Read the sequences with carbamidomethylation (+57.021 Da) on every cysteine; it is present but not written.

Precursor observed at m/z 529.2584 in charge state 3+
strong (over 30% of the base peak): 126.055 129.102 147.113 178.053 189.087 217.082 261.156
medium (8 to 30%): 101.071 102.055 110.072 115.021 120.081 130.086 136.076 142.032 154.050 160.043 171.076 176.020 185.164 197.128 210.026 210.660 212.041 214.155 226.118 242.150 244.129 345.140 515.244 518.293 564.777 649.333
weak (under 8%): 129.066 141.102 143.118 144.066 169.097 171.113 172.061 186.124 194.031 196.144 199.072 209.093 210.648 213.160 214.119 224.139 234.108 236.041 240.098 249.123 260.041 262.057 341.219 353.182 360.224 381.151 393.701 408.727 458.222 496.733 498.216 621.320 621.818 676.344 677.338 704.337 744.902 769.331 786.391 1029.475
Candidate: SEQLVNEHMSAVNK 99%
Modifications: none | Theoretical neutral mass: 1584.7566 Da | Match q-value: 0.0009 | Precursor neutral mass: 1584.753 Da | Stretches of unproven order: S1-E2, N6-E7, S10-A11
Fragment ions: a2 at 189.087; y1-H2O at 129.102; b2 at 217.082; y2 at 261.156; y1 at 147.113; imm(Q) at 101.071; y1-NH3 at 130.086; imm(H) at 110.072; y9^2 at 515.244; y2-NH3 at 244.129; b3 at 345.140; y5 at 518.293; y6 at 649.333; y10^2 at 564.777; imm(E) at 102.055; y12-H2O^2 at 676.344; y7 at 786.391; b2-H2O at 199.072; y7^2 at 393.701; y3 at 360.224; y11^2 M+1 at 621.818; NEH internal at 381.151; y9 at 1029.475; b4 at 458.222; y11^2 at 621.320; QLV internal at 341.219

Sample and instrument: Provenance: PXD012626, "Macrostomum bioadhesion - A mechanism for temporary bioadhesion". The biological material was derived from Macrostomum lignano. Sample details: strain: DV1; material: adhesive footprints. The proteins were cleaved with trypsin. Acquired on Q Exactive with HCD.